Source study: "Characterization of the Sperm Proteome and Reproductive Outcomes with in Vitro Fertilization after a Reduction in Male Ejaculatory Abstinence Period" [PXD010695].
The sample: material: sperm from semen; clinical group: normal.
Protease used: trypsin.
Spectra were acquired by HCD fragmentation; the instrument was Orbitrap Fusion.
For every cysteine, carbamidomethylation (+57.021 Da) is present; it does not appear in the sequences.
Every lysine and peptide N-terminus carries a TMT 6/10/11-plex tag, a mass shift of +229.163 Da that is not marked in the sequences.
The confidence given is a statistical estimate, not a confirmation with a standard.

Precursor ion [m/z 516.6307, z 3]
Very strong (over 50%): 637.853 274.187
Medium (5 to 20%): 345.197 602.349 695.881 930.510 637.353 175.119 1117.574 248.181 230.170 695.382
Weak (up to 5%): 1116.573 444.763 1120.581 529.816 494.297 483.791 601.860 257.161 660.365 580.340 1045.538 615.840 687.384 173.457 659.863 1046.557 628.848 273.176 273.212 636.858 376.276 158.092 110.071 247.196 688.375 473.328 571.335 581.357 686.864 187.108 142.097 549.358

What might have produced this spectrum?
  N[+0.9840]GKEVATDVR (prob. 99%)

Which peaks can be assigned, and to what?
mz,ion
158.092,y1-NH3
175.119,y1
230.170,tag ion
257.161,y2-NH3
274.187,y2
345.197,b1
444.763,b4^2+
494.297,b5^2+
529.816,b6^2+
571.335,b7-H2O^2+
580.340,b7^2+
602.349,y9^2+
628.848,b8-H2O^2+
637.853,b8^2+
660.365,y6
687.384,b9^2+

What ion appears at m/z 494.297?
The ion at m/z 494.297 is b5^2+, corresponding to the first 5 residues (NGKEV), charge 2+.